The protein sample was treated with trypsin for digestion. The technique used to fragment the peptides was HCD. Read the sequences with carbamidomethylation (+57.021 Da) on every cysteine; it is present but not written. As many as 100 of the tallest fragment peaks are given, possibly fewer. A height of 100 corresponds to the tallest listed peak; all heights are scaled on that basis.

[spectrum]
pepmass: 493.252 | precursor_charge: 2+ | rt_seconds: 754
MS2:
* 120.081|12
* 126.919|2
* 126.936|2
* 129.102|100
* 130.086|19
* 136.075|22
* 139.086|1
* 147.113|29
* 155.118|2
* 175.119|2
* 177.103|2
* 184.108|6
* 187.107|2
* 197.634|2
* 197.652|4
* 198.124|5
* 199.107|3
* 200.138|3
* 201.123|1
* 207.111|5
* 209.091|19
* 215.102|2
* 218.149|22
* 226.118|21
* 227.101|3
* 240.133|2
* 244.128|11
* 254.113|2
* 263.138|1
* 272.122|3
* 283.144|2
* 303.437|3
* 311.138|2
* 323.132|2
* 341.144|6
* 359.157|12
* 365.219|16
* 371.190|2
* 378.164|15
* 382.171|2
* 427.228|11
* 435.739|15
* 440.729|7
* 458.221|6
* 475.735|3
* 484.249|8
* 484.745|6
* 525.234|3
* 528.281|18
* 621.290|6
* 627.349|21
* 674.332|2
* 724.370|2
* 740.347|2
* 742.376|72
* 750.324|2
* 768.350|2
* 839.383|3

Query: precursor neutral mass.
That works out to 984.489 Da: (m/z − 1.00728) × 2.

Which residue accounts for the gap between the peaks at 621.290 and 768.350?
Here the gap is 147.060, a match for phenylalanine (F) with its residue mass of 147.068.

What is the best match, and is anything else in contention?
DKDVYFAK - very strong, 99%

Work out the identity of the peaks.
imm. F at 120.08, y1-H2O at 129.10, y1-NH3 at 130.09, imm. Y at 136.08, y1 at 147.11, int(DV-CO) at 187.11, y2-H2O at 200.14, y2-NH3 at 201.12, int(DV) at 215.10, y2 at 218.15, b2-H2O at 226.12, b2-NH3 at 227.10, b2 at 244.13, int(VY) at 263.14, int(YF-CO) at 283.14, int(YF) at 311.14, b3-H2O at 341.14, b3 at 359.16, y3 at 365.22, int(DVY) at 378.16, y7-NH3 2+ at 427.23, y7 2+ at 435.74, b4 at 458.22, prec-H2O 2+ at 484.25, int(DVYF) at 525.23, y4 at 528.28, b5 at 621.29, y5 at 627.35, y6-H2O at 724.37, y6 at 742.38, b6 at 768.35

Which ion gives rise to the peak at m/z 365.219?
m/z 365.219 is y3: the last 3 residues (FAK), charge 1+.